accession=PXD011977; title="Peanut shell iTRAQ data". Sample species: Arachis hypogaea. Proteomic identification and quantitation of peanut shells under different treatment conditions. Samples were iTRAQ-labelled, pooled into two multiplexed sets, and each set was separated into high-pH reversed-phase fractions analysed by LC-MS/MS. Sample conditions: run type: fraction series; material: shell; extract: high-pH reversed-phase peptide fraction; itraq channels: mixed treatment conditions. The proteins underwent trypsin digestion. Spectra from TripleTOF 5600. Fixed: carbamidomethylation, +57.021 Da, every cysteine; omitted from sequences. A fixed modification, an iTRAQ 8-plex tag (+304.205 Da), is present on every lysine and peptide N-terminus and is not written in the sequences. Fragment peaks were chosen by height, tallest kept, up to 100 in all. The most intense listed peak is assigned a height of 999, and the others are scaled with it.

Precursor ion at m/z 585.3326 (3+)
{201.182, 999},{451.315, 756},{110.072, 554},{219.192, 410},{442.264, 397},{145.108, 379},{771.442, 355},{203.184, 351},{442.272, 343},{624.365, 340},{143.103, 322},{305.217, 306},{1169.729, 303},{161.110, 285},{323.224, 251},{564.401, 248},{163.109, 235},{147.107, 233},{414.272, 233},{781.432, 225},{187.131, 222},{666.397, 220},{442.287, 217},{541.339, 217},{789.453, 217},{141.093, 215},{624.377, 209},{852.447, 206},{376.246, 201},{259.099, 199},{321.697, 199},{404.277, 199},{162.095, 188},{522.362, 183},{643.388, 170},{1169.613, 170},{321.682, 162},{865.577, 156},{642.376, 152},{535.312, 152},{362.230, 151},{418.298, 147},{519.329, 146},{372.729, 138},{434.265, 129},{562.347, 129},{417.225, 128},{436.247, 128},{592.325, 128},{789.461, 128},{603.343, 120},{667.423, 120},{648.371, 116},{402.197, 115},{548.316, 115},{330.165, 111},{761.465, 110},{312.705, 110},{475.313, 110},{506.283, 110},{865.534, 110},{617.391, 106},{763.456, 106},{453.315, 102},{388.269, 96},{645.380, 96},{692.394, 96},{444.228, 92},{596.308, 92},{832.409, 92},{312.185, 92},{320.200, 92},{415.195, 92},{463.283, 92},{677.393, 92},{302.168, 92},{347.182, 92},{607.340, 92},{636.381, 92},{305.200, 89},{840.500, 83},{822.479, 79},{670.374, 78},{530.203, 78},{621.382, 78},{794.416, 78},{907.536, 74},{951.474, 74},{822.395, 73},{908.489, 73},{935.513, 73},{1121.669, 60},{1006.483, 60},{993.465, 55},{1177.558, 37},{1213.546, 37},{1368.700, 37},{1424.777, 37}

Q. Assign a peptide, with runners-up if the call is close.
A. HVTFLADGSAK
How sure: 99%

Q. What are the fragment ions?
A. 451.315 is y1, 522.362 is y2, 305.200 is y3(2+), 666.397 is y4, 781.432 is y5, 607.340 is y9(2+), 442.272 is b1, 541.339 is b2, 642.376 is b3, 321.697 is b3(2+), 789.453 is b4, 648.371 is y10-NH3(2+), 624.377 is b3-H2O, 771.442 is b4-H2O, 414.272 is a1, 761.465 is a4, 110.072 is immonium H